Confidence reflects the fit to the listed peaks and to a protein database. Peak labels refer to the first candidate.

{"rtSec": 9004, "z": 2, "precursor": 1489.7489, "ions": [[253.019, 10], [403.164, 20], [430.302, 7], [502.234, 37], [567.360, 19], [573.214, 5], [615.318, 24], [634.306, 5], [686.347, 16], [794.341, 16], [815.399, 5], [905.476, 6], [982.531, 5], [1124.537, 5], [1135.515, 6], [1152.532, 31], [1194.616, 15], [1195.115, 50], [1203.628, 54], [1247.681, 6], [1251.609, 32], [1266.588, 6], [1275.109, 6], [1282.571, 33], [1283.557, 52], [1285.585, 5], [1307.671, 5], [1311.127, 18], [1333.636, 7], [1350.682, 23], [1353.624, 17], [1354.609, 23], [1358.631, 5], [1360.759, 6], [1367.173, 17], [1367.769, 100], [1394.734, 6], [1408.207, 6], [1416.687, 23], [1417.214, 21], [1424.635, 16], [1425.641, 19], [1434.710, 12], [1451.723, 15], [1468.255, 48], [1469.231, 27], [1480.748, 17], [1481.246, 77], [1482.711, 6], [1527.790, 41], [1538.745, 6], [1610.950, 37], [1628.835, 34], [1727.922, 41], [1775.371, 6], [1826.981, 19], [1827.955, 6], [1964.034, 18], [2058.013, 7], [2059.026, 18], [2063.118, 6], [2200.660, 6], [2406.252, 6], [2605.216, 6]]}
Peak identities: b(3)+ at 403.16; y(4)+ at 430.30; b(4)+ at 502.23; y(5)+ at 567.36; b(5)+ at 615.32; b(6)+ at 686.35; b(7)+ at 815.40; y(17)-NH3++ at 905.48; y(18)++ at 982.53; a(10)+ at 1124.54; b(10)+ at 1152.53; b(11)+ at 1251.61; b(23)-NH3++ at 1266.59; b(23)++ at 1275.11; b(12)+ at 1350.68; b(25)++ at 1367.17; b(26)-NH3++ at 1408.21; b(26)++ at 1416.69; b(13)+ at 1451.72; precursor-H2O++ at 1480.75; precursor-NH3++ at 1481.25; y(14)+ at 1527.79; y(15)+ at 1628.84; y(16)+ at 1727.92; y(17)+ at 1826.98; y(18)+ at 1964.03
Top candidate: (+43.01)-MVEVLAEEAHVVTPMSEFAGQIHAIVK
ID confidence: 45%

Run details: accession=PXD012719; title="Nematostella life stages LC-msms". Taxon: Nematostella vectensis. Peptides were generated by digestion with trypsin. Instrument and fragmentation method: Q Exactive, HCD.